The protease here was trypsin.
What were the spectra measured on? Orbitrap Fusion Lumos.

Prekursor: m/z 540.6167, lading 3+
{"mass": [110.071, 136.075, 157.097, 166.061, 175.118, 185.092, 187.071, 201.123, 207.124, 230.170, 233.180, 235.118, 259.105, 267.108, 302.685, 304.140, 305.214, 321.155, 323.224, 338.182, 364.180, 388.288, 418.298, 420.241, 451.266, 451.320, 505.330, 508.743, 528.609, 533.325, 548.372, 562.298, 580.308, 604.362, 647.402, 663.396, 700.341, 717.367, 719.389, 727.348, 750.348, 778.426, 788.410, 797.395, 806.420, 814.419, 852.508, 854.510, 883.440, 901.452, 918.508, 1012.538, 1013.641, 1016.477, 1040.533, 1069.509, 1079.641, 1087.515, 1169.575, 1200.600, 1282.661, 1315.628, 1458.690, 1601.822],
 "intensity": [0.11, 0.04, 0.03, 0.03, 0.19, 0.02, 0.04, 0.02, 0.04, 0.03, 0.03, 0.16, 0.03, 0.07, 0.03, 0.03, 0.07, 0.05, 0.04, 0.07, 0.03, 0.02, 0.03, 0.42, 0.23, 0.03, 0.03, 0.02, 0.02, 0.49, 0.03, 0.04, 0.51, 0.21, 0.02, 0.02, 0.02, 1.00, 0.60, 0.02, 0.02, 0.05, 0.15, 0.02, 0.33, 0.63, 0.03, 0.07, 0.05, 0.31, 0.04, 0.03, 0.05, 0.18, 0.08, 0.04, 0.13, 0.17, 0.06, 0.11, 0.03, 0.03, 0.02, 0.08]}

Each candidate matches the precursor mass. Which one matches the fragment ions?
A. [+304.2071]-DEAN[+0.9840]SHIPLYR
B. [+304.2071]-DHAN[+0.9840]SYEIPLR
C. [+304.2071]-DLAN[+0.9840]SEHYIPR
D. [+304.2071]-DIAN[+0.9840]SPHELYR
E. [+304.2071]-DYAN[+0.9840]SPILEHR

Answer: D ([+304.2071]-DIAN[+0.9840]SPHELYR). Matched b and y ion counts: 7 for A, 3 for B, 12 for C, 19 for D and 3 for E.

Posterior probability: 0.99
Explained peaks: 175.118: y1 +R, 338.182: y2 +Y, 451.266: y3 +L, 580.308: y4 +E, 717.367: y5 +H, 814.419: y6 +P, 901.452: y7 +S, 1016.477: y8 +N[+0.9840], 508.743: y8++, 1087.515: y9 +A, 1200.600: y10 +I, 420.241: b1 +[+304.2071]-D, 533.325: b2 +I, 604.362: b3 +A, 719.389: b4 +N[+0.9840], 806.420: b5 +S, 1040.533: b7 +PH, 1169.575: b8 +E, 1282.661: b9 +L, 321.155: y2-NH3, 562.298: y4-H2O, 700.341: y5-NH3, 797.395: y6-NH3, 883.440: y7-H2O, 1069.509: y9-H2O, 788.410: b5-H2O, 505.330: a2, 778.426: a5, 1012.538: a7, 157.097: int(SP-CO), 185.092: int(SP), 187.071: int(AN[+0.9840]), 207.124: int(PH-CO), 235.118: int(PH), 267.108: int(HE), 110.071: H immonium, 136.075: Y immonium, 305.214: intact tag